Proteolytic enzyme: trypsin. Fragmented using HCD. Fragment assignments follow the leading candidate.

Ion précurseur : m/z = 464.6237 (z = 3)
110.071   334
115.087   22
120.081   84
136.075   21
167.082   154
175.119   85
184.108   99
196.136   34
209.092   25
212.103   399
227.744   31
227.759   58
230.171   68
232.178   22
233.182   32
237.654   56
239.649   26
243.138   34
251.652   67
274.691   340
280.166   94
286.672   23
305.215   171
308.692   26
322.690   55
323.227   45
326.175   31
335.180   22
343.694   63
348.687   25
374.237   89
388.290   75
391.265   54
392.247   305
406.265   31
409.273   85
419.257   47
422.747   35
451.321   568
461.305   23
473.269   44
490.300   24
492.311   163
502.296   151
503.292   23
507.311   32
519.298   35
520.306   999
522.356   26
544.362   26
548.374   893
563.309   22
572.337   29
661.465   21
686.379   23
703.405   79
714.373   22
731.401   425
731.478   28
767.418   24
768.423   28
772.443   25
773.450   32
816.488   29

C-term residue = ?
K, lysine.

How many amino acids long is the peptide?
The peptide is 7 residues long.

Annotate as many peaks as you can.
451.321 y1 +K[TMTpro]; 548.374 y2 +P; 274.691 y2^2; 661.465 y3 +I; 392.247 b1 +[TMTpro]-S; 520.306 b2 +Q; 731.401 b4 +PN; 502.296 b2-18; 714.373 b4-17; 492.311 a2; 703.405 a4; 184.108 int PN-28; 212.103 int PN; 305.215 tag ion

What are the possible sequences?
[TMTpro]-SQPNIPK[TMTpro]
Estimated confidence: 95%